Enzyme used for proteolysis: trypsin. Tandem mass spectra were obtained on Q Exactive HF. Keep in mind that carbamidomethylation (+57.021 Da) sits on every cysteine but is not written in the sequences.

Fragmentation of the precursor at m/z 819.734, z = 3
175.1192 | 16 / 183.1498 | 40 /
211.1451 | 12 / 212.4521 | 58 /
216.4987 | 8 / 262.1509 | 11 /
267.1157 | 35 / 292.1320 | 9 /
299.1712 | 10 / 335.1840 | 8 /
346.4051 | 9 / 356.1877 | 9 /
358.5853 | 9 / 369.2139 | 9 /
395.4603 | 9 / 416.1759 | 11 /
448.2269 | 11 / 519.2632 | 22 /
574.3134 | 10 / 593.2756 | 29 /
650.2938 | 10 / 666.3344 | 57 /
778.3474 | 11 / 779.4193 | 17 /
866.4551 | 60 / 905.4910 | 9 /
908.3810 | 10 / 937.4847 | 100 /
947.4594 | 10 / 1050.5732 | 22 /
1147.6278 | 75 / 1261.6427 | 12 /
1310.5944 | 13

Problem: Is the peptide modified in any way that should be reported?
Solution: Yes, as follows: acetylation on K4.

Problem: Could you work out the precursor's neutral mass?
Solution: The m/z less the proton mass (1.00728), all multiplied by 3, is 2456.180 Da.

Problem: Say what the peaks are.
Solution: 175.1192 is y1, 262.1509 is y2, 448.2269 is y3, 519.2632 is y4, 666.3344 is y5, 779.4193 is y6, 866.4551 is y7, 937.4847 is y8, 1050.5732 is y9, 1147.6278 is y10, 574.3134 is y10^2, 593.2756 is b4, 650.2938 is b5, 778.3474 is b6, 267.1157 is a2, 183.1498 is internal PI-CO, 211.1451 is internal PI, 299.1712 is internal QK[Acetyl], 369.2139 is internal PIAS, 416.1759 is internal GQET

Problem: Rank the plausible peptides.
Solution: MYQK[Acetyl]GQETSTNPIASIFAWSR, probability 0.98

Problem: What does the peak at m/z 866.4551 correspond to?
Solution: The m/z 866.4551 peak is y7, meaning the last 7 residues (SIFAWSR), charge 1+.